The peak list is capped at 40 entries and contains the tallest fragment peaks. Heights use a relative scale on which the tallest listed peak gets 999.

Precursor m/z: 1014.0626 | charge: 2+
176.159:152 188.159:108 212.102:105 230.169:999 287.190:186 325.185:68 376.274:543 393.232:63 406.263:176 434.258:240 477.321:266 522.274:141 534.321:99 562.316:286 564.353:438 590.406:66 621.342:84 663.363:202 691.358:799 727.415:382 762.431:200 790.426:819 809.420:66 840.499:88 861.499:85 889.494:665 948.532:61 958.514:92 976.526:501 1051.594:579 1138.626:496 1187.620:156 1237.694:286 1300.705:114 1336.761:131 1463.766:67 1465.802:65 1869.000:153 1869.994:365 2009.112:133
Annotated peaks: y1 at 376.274 | y2 at 477.321 | y3 at 564.353 | y4 at 727.415 | y5 at 840.499 | y7 at 1051.594 | y8 at 1138.626 | y9 at 1237.694 | y10 at 1336.761 | y11 at 1465.802 | b1 at 287.190 | b2 at 434.258 | b3 at 562.316 | b4 at 691.358 | b5 at 790.426 | b6 at 889.494 | b7 at 976.526 | b9 at 1187.620 | b10 at 1300.705 | b11 at 1463.766 | b7-H2O at 958.514 | a2 at 406.263 | a3 at 534.321 | a4 at 663.363 | a5 at 762.431 | a6 at 861.499 | a7 at 948.532 | internal PN at 212.102 | internal PNI at 325.185 | tag ion at 230.169
Candidate peptides:
#1 [+229.1629]-GFQEVVSPNIYSTK[+229.1629], near certain, 99%
PTMs: a TMT 6/10/11-plex tag on the N-terminus and a TMT 6/10/11-plex tag on K14
Molecular formula: C87[13C]8H149N19[15N]2O27
Calculated monoisotopic mass: 2026.1141 Da
Backbone bonds with an ion: 12 of 13
Protein match: threonine--tRNA ligase (NEMVEDRAFT_v1g219591, A7SYN6)
Position in protein: 204-217
Organism: Nematostella vectensis
Precursor neutral mass: 2026.111 Da
Residues the ladder does not order: P8-N9

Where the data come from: Species sampled: Nematostella vectensis. Cleaved with trypsin. Acquisition was done on Q Exactive.